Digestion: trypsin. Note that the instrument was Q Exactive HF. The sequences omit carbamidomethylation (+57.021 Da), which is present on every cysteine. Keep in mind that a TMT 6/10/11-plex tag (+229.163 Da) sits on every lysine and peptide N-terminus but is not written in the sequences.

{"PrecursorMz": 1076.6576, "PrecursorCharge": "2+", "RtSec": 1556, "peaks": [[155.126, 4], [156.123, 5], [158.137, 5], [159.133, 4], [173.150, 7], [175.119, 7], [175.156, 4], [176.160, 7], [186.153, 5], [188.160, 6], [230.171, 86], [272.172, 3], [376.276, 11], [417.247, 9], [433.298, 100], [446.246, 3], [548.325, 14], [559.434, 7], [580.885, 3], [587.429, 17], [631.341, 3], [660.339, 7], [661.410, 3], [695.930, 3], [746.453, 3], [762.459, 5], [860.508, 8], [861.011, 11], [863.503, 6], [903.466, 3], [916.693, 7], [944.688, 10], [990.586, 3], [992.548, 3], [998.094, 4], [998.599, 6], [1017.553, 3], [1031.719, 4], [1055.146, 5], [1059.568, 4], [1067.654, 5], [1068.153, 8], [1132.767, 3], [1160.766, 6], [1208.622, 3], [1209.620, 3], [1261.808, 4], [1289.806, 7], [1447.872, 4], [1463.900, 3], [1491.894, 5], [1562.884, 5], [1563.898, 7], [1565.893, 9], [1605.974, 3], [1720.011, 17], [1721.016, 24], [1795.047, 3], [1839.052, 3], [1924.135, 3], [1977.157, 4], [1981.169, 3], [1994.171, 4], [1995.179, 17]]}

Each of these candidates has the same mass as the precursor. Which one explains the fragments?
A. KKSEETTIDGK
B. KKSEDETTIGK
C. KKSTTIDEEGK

A.

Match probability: 0.99
Fragment matches: 433.298 y2+, 230.171 whole tag, 1721.016 b9+ isotope, 1720.011 b9+, 587.429 b1+, 548.325 y3+, 376.276 y1+, 861.011 b9++ isotope, 944.688 b2+, 1565.893 y10+, 1068.153 prec-H2O++ isotope, 860.508 b9++, 559.434 a1+, 1289.806 b5+, 916.693 a2+, 1160.766 b4+, 863.503 y6+, 1491.894 b7+, 762.459 y5+, 1067.654 prec-H2O++, 1261.808 a5+, 1031.719 b3+, 1209.620 y9+ isotope, 695.930 b6++, 1132.767 a4+, 1208.622 y9+, 746.453 b7++, 661.410 y4+, 992.548 y7+, 1463.900 a7+